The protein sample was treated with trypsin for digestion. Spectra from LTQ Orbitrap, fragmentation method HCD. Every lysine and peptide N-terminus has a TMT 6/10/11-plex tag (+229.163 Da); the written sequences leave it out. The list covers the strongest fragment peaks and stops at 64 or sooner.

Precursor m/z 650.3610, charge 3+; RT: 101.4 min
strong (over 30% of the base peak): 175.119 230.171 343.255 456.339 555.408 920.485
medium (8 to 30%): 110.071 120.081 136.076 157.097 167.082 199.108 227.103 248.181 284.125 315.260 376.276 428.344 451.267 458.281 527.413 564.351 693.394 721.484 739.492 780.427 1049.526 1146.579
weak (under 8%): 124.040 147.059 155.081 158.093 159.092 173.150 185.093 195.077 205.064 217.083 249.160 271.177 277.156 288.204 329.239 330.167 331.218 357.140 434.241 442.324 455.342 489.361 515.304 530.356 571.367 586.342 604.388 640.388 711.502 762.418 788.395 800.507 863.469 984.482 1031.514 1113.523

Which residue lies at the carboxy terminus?
Arginine, written R.

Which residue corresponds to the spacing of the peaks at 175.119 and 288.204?
Subtraction gives 113.085, which matches the residue mass of leucine or isoleucine (L/I) (113.084).

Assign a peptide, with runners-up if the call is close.
  LLVPSPEGM[Oxidation]SEIYLR (very strong)

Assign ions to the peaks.
136.08	Y immonium
157.10	internal PS-CO
158.09	y1-NH3+
167.08	internal PS-H2O
175.12	y1+
185.09	internal PS
199.11	internal PE-CO
205.06	internal GM[Oxidation]
217.08	internal SE
227.10	internal PE
230.17	tag ion
249.16	internal IY-CO
271.18	y2-NH3+
277.16	internal IY
284.13	internal PEG
288.20	y2+
315.26	a1+
330.17	internal SEI
343.26	b1+
428.34	a2+
434.24	y3-NH3+
451.27	y3+
456.34	b2+
527.41	a3+
555.41	b3+
564.35	y4+
693.39	y5+
711.50	a5+
721.48	b5-H2O+
739.49	b5+
762.42	y6-H2O+
780.43	y6+
863.47	y7-CH4SO+
920.49	y8-CH4SO+
984.48	y8+
1049.53	y9-CH4SO+
1113.52	y9+
1146.58	y10-CH4SO+

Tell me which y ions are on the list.
y1, y2, y3, y4, y5, y6, y8 and y9.

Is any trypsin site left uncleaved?
None.

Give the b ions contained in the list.
b1, b2, b3 and b5.